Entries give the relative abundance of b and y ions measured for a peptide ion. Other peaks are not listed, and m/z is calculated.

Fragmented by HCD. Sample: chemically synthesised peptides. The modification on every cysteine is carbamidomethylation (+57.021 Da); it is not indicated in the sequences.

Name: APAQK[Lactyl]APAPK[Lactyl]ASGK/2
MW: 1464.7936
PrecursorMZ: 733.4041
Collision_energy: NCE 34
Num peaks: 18
147.113 33 y1
169.097 25 b2
204.134 10 y2
240.134 8 b3
291.166 15 y3
362.203 12 y4
368.193 23 b4
452.748 5 b9++
568.309 24 b5
588.325 6 b11++
639.346 17 b6
659.372 52 y6
730.409 6 y7
807.436 6 b8
827.462 100 y8
898.499 52 y9
1098.615 19 y10
1297.711 5 y12

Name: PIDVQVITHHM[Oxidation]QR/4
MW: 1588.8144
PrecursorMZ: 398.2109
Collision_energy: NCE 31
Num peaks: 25
175.119 23 y1
211.144 29 b2
225.610 1 y3++
242.115 1 y5+++
275.798 1 y6+++
294.140 6 y4++
303.178 9 y2
313.492 10 y7+++
326.171 100 b3
346.515 4 y8+++
362.669 48 y5++
413.193 85 y6++
425.239 56 b4
450.213 10 y3
469.735 80 y7++
498.261 9 y12+++
519.269 57 y8++
553.298 33 b5
583.298 3 y9++
587.272 47 y4
652.366 10 b6
724.331 8 y5
825.378 13 y6
866.498 1 b8
938.463 1 y7

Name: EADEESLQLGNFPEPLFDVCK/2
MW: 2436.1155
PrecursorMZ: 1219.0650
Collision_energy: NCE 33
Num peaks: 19
147.113 10 y1
201.087 8 b2
307.143 42 y2
316.114 11 b3
406.212 21 y3
445.157 18 b4
521.239 38 y4
574.199 11 b5
661.231 8 b6
668.307 39 y5
774.315 11 b7
878.444 100 y7
902.374 9 b8
1007.487 9 y8
1015.458 8 b9
1104.539 88 y9
1251.608 27 y10
1422.672 46 y12
1535.756 24 y13